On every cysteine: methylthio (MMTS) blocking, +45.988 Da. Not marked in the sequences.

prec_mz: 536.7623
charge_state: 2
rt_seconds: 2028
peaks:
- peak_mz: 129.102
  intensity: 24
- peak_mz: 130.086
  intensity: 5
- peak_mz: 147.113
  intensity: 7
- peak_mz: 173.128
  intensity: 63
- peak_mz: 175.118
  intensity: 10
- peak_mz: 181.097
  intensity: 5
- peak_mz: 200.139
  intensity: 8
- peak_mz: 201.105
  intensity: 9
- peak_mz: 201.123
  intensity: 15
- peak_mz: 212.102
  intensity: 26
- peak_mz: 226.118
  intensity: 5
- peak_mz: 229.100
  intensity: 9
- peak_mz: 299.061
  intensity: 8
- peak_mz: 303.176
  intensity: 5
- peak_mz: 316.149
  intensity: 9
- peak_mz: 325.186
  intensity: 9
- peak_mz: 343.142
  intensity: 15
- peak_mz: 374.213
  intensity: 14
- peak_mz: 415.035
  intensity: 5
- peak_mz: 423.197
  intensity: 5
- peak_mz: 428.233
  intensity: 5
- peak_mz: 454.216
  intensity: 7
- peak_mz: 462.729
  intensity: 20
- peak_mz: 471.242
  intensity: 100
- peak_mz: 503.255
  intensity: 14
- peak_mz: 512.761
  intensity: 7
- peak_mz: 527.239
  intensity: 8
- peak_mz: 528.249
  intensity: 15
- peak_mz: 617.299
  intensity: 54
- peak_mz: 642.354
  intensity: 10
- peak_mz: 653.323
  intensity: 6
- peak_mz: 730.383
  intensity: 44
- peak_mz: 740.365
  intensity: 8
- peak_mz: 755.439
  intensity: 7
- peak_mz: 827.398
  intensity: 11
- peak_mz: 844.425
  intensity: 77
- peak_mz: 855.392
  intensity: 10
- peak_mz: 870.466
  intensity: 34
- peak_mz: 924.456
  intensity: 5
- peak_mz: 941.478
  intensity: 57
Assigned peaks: 175.118 [y1]; 303.176 [y2]; 374.213 [y3]; 503.255 [y4]; 617.299 [y5]; 730.383 [y6]; 844.425 [y7]; 941.478 [y8]; 471.242 [y8 2+]; 229.100 [b2]; 343.142 [b3]; 827.398 [y7-NH3]; 924.456 [y8-NH3]; 462.729 [y8-NH3 2+]; 201.105 [a2]; 528.249 [p-NH3 2+]; 212.102 [internal PN]; 325.186 [internal PNL]
Best match: MPNLNEAQR
Estimated confidence: 0.99
Chemical formula: C43H73N15O15S
Error: -2.9 ppm
Bonds covered: 8 of 8
Precursor neutral mass: 1071.510 Da

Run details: The proteins underwent trypsin digestion. The fragments were produced by HCD.